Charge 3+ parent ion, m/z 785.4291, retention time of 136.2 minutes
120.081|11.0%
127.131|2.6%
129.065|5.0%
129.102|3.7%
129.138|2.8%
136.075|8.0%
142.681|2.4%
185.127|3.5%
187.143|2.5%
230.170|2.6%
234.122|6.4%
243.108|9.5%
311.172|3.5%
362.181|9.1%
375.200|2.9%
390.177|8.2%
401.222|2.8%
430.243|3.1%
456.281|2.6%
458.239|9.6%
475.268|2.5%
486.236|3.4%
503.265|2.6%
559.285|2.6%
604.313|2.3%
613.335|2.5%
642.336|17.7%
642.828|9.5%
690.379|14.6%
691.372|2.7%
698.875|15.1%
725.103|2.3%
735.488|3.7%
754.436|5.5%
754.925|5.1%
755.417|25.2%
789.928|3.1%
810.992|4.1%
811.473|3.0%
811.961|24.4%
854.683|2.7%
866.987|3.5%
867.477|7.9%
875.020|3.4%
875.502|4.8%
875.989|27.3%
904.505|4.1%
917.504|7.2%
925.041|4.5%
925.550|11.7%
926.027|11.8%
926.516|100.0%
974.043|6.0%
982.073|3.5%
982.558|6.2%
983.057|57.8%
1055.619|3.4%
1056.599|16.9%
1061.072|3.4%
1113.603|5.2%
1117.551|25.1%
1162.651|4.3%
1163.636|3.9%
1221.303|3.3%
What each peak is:
* 185.127 = y1 +R[+10.0083]
* 690.379 = y6
* 1117.551 = y11
* 559.285 = y11 2+
* 642.336 = y12 2+ +R[+10.0083]
* 698.875 = y13 2+ +L
* 755.417 = y14 2+ +L
* 811.961 = y15 2+ +I
* 875.989 = y16 2+ +Q
* 926.516 = y17 2+ +T
* 983.057 = y18 2+ +L
* 1056.599 = y19 2+ +F
* 1113.603 = y20 2+ +N
* 129.065 = b2 +GA
* 243.108 = b3 +N
* 390.177 = b4 +F
* 503.265 = b5 +L
* 604.313 = b6 +T
* 401.222 = y3-H2O
* 458.239 = y4-H2O
* 866.987 = y16-H2O 2+
* 867.477 = y16-NH3 2+
* 917.504 = y17-H2O 2+
* 974.043 = y18-H2O 2+
* 486.236 = b5-NH3
* 362.181 = a4
* 475.268 = a5
* 375.200 = int(NFL)
* 456.281 = int(LTQI)
* 120.081 = immonium F
Best candidate: GANFLTQILLR[+10.0083]PGASDLTGSFR[+10.0083]
Confidence: toss-up
Lower-ranked matches: GANFITQILLR[+10.0083]PGASDLTGSFR[+10.0083] (toss-up)
Mass alone cannot separate the I and L versions.
Neutral mass: 2353.265 Da

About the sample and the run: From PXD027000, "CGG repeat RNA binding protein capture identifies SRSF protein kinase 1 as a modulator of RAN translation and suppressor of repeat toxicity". Source organism: Homo sapiens. Sample conditions: strain: HEK293T; material: cells; extract: FLAG pull-down of PP7-tagged RNA. The proteins were cleaved with trypsin. Data were collected with HCD fragmentation on Orbitrap Fusion.